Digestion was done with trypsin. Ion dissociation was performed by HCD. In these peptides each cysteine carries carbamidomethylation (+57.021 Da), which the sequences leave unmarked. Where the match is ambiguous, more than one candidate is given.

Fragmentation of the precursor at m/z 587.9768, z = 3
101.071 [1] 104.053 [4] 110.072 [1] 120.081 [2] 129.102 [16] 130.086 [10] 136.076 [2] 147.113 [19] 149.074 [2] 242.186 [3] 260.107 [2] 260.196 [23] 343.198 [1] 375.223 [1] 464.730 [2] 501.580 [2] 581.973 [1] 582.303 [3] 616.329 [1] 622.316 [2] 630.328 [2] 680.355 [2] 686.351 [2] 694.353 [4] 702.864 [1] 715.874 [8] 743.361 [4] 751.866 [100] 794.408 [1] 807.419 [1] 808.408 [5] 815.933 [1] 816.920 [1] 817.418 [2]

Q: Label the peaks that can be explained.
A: {"147.113": "y1 +K", "260.196": "y2 +I", "375.223": "y3 +D", "260.107": "b2 +MQ", "464.730": "b8(2+)", "630.328": "b11(2+) +ALF", "694.353": "b12(2+) +Q", "751.866": "b13(2+) +D", "808.408": "b14(2+) +I", "129.102": "y1-H2O", "130.086": "y1-NH3", "242.186": "y2-H2O", "581.973": "precursor-H2O(3+)", "582.303": "precursor-NH3(3+)", "101.071": "imm. Q", "104.053": "imm. M", "120.081": "imm. F"}

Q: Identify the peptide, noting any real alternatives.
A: MQNQRGGRALFQDIK (99%)

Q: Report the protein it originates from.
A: Ferritin light chain (FTL, P02792), residues 69 to 83.

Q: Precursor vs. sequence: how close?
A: m/z calculated: 587.9774. Resulting error: -1.0 ppm.